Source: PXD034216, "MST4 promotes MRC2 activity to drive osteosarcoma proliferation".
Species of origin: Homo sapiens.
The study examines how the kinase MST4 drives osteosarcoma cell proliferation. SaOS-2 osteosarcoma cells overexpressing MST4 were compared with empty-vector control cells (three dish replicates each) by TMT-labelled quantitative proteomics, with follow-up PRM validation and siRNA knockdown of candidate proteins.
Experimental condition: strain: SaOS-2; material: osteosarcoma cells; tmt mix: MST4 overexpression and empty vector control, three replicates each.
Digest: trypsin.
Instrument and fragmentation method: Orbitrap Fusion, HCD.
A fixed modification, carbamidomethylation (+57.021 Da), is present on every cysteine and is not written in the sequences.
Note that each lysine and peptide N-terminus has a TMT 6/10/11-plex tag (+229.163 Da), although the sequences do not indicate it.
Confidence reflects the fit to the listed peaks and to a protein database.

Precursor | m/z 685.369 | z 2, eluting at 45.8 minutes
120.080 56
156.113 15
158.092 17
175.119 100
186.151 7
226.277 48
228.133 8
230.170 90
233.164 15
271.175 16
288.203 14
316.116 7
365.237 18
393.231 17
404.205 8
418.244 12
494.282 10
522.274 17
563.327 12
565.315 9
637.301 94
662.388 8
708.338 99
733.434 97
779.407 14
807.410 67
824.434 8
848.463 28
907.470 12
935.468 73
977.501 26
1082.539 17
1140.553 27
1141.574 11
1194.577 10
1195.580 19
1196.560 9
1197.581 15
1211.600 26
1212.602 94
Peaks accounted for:
175.119	y1 +R
288.203	y2 +I
563.327	y4 +QF
662.388	y5 +V
733.434	y6 +A
848.463	y7 +D
977.501	y8 +E
393.231	b1 +Y
522.274	b2 +E
637.301	b3 +D
708.338	b4 +A
807.410	b5 +V
935.468	b6 +Q
1082.539	b7 +F
158.092	y1-NH3
271.175	y2-NH3
418.244	y3-NH3
365.237	a1
494.282	a2
779.407	a5
907.470	a6
228.133	int. VQ
316.116	int. EDA
120.080	imm. F
230.170	tag ion
Assignment: YEDAVQFIR, confident
Modifications: only the fixed ones
Intensity explained: 74%
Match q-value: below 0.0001
Observed mass: 1368.723 Da
Order taken from the database: none